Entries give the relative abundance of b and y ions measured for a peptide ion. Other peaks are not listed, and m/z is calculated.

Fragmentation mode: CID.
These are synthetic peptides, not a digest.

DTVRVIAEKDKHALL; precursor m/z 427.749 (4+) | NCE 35
132.102	6	y1
194.464	1	y5+++
217.082	21	b2
236.629	3	b4++
245.186	3	y2
275.504	1	y7+++
286.164	5	b5++
291.192	13	y5++
316.150	3	b3
316.223	3	y3
318.519	1	y8+++
338.198	1	b9+++
342.706	15	b6++
348.706	5	y6++
376.540	2	b10+++
378.224	3	b7++
379.892	13	y10+++
412.753	25	y7++
412.915	25	y11+++
419.238	51	b11+++
442.745	1	b8++
453.282	7	y4
472.251	9	b4
477.274	12	y8++
488.604	6	b13+++
506.793	4	b9++
512.793	100	y9++
526.298	33	b14+++
531.654	30	y14+++
564.306	12	b10++
569.335	35	y10++
571.320	24	b5
581.377	2	y5
618.869	9	y11++
628.354	3	b11++
684.404	2	b6
696.404	2	y6
732.402	1	b13++
746.454	1	y13++
755.441	1	b7
788.944	1	b14++
824.499	1	y7
884.484	1	b8
953.541	1	y8
1024.579	1	y9

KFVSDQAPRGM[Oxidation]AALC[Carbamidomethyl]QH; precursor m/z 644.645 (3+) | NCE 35
188.123	1	b3++
276.171	3	b2
279.129	1	y4++
284.135	1	y2
289.153	7	b5++
350.166	1	y6++
353.182	1	b6++
375.239	3	b3
437.227	1	b8++
444.166	5	y3
452.194	1	y8++
462.271	1	b4
515.277	3	b9++
530.245	1	y9++
557.250	3	y4
577.298	13	b5
578.771	9	y10++
617.306	9	b11++
628.287	3	y5
652.824	2	b12++
678.319	24	y12++
688.343	6	b13++
699.324	2	y6
705.357	2	b6
735.832	10	y13++
744.885	9	b14++
776.394	5	b7
779.348	41	y14++
824.900	12	b15++
828.883	58	y15++
846.360	1	y7
873.446	1	b8
888.930	42	b16++
902.417	100	y16++
903.381	47	y8
1029.548	1	b9
1059.482	1	y9
1086.569	1	b10
1156.535	2	y10
1227.572	1	y11
1233.604	1	b11
1304.642	1	b12
1355.631	1	y12
1375.679	1	b13
1470.658	1	y13
1488.763	1	b14
1557.690	1	y14
1648.793	1	b15

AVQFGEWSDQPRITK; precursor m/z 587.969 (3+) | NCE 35
171.113	2	b2
181.126	1	y3++
248.160	1	y2
259.176	1	y4++
299.171	10	b3
307.703	1	y5++
361.245	1	y3
371.732	2	y6++
429.246	1	y7++
446.240	5	b4
472.762	6	y8++
503.261	1	b5
517.346	1	y4
565.801	10	y9++
614.398	1	y5
630.323	4	y10++
632.304	1	b6
658.833	20	y11++
732.367	73	y12++
742.457	2	y6
757.873	1	b13++
796.397	100	y13++
808.397	1	b14++
818.383	2	b7
857.484	1	y7
905.415	1	b8
944.516	1	y8
1020.442	1	b9
1130.595	1	y9
1148.501	1	b10
1463.728	1	y12

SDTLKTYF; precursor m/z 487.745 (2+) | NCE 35
166.086	48	y1
203.066	31	b2
273.150	1	b5++
304.114	18	b3
323.674	1	b6++
329.150	13	y2
336.192	1	y5++
386.716	25	y6++
405.206	8	b7++
417.198	16	b4
430.197	7	y3
444.229	3	y7++
545.293	6	b5
558.292	43	y4
646.341	8	b6
671.376	36	y5
772.424	85	y6
809.404	100	b7
887.451	2	y7

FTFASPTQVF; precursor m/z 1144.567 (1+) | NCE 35
393.213	2	y3
396.192	1	b3
467.229	2	b4
494.261	1	y4
554.261	5	b5
591.314	80	y5
651.314	2	b6
678.346	33	y6
749.383	8	y7
752.361	4	b7
880.420	39	b8
896.451	15	y8
979.488	100	b9
997.499	4	y9

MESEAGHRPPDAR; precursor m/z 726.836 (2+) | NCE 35
246.156	45	y2
261.090	1	b2
488.757	3	y9++
555.289	19	y5
596.794	17	y11++
604.262	3	b11++
639.780	2	b12++
661.316	2	y12++
711.390	3	y6
742.282	2	b7
848.449	1	y7
898.384	13	b8
1207.516	100	b11
1278.553	2	b12

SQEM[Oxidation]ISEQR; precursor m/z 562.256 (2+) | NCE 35
175.119	6	y1
216.098	28	b2
260.130	1	y4++
303.178	27	y2
345.140	13	b3
390.189	2	y6++
432.220	26	y3
454.711	13	y7++
492.176	18	b4
518.740	6	y8++
519.252	100	y4
605.260	37	b5
632.336	32	y5
692.292	13	b6
779.372	36	y6
821.335	11	b7
908.414	92	y7
949.393	8	b8
1036.473	1	y8

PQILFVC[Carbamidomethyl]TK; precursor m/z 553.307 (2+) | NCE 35
226.119	53	b2
248.160	2	y2
327.668	1	y5++
339.203	33	b3
384.210	1	y6++
408.191	17	y3
440.752	1	y7++
452.287	15	b4
504.781	2	y8++
507.260	18	y4
599.355	7	b5
654.328	43	y5
698.424	8	b6
767.412	71	y6
858.454	2	b7
880.496	100	y7
959.502	2	b8
1008.555	7	y8

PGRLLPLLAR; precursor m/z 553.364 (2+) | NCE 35
155.081	1	b2
175.119	21	y1
246.156	6	y2
269.179	8	b5++
285.192	8	y5++
311.183	23	b3
359.240	7	y3
374.247	21	b7++
398.276	10	y7++
424.267	22	b4
430.789	20	b8++
466.308	11	b9++
472.324	17	y4
476.327	14	y8++
504.837	29	y9++
537.351	58	b5
569.377	77	y5
634.404	21	b6
682.461	60	y6
747.488	42	b7
795.545	100	y7
860.572	35	b8
931.609	59	b9
951.646	1	y8
1008.668	5	y9

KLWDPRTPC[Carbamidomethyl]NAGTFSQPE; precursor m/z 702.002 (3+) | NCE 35
242.186	1	b2
245.113	12	y2
272.150	1	b4++
320.676	1	b5++
373.172	1	y3
398.727	1	b6++
428.266	1	b3
449.251	1	b7++
460.204	1	y4
543.293	3	b4
577.792	1	b9++
607.272	1	y5
640.345	1	b5
670.332	4	b11++
732.830	1	y13++
749.367	1	b13++
765.341	1	y7
781.357	2	y14++
822.901	3	b14++
836.378	1	y8
838.870	1	y15++
866.417	4	b15++
930.446	100	b16++
931.910	9	y16++
950.421	1	y9
978.973	2	b17++
988.452	9	y17++
994.547	1	b8
1110.452	1	y10
1154.578	1	b9
1207.505	1	y11
1308.552	1	y12

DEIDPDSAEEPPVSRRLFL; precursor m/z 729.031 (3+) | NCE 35
245.077	13	b2
274.681	1	y4++
352.732	1	y5++
358.161	4	b3
392.254	1	y3
396.248	1	y6++
445.782	1	y7++
473.188	9	b4
494.309	1	y8++
542.835	5	y9++
548.355	1	y4
570.241	1	b5
607.356	1	y10++
671.878	4	y11++
704.457	1	y5
707.396	3	y12++
750.912	2	y13++
772.300	1	b7
808.426	2	y14++
843.337	1	b8
856.952	96	y15++
897.419	1	b16++
914.465	100	y16++
971.007	77	y17++
972.379	16	b9
987.610	1	y8
1027.495	1	b18++
1035.529	1	y18++
1084.663	1	y9
1101.422	1	b10
1198.475	1	b11
1213.705	1	y10
1394.596	1	b13